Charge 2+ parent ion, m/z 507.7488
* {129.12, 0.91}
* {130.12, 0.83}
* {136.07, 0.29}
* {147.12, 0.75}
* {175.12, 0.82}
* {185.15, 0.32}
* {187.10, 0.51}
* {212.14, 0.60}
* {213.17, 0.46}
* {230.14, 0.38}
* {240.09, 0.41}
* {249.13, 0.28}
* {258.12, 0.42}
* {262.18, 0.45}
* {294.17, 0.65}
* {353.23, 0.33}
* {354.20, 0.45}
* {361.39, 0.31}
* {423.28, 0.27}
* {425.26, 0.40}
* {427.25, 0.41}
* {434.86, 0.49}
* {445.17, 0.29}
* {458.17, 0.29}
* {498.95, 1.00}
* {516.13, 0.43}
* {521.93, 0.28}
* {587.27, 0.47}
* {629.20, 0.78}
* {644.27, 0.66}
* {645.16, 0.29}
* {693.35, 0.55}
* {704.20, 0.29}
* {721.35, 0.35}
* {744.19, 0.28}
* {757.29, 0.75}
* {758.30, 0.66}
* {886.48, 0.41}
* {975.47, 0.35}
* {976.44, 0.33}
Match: KEISKS(+79.97)DK, probability 95%; KEIS(+79.97)KSDK, probability 5%
Same sequence; the site is what is uncertain.
Mass error: +3.6 ppm
Measured neutral mass: 1013.483 Da
Residues whose order the peaks leave open: K5-S6
Peak labels under the best match: 129.12 y1-H2O+, 147.12 y1+, 230.14 a2+, 240.09 b2-H2O+, 258.12 b2+, 262.18 y2+, 353.23 b3-H2O+, 354.20 b3-NH3+, 434.86 b7++ or y7-H2O++, 458.17 b4+, 498.95 parent-H2O++, 644.27 y5+, 645.16 y5+ M+1, 757.29 y6+, 886.48 y7+

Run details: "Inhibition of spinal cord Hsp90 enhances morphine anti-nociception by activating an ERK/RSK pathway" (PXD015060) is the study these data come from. The sample was sourced from Mus musculus. Experimental condition: material: spinal cord lysate; extract: SDS-PAGE gel slice, in-gel trypsin digest. The mass spectrometer was Orbitrap Fusion Lumos. The fragment scans are low resolution (about ±0.5 m/z).